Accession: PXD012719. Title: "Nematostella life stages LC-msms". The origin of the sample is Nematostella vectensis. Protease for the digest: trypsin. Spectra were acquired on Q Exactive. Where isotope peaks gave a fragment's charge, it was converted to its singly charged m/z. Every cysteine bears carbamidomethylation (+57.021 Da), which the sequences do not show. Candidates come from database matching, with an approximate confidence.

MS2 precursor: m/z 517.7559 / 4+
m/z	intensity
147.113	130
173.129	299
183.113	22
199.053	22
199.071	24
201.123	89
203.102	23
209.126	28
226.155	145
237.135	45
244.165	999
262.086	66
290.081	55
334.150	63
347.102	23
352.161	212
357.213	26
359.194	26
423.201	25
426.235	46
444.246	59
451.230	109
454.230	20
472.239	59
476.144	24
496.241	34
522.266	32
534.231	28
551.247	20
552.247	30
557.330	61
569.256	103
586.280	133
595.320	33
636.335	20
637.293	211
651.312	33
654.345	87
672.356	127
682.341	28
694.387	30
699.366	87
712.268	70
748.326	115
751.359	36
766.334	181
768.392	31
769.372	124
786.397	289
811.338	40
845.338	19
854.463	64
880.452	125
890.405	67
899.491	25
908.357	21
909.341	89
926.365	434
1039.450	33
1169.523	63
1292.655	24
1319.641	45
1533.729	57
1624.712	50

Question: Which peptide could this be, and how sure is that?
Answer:
1. SIKDLDNICEGEVHVDPK | 99%

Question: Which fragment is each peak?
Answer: y1 at 147.113 | a2 at 173.129 | b2-H2O at 183.113 | b2 at 201.123 | y2-H2O at 226.155 | int. VH at 237.135 | y2 at 244.165 | int. CE-CO at 262.086 | int. CE at 290.081 | int. CEG at 347.102 | int. HVD at 352.161 | int. IKD at 357.213 | y3 at 359.194 | int. GEVH at 423.201 | b4-H2O at 426.235 | b4 at 444.246 | int. VHVD at 451.230 | int. KDLD at 472.239 | int. CEGE at 476.144 | y9-H2O^2 at 496.241 | b5 at 557.330 | y5 at 595.320 | b6-H2O at 654.345 | b6 at 672.356 | y6 at 694.387 | b7-H2O at 768.392 | b7-NH3 at 769.372 | b7 at 786.397 | y8 at 880.452 | b8 at 899.491 | y10 at 1169.523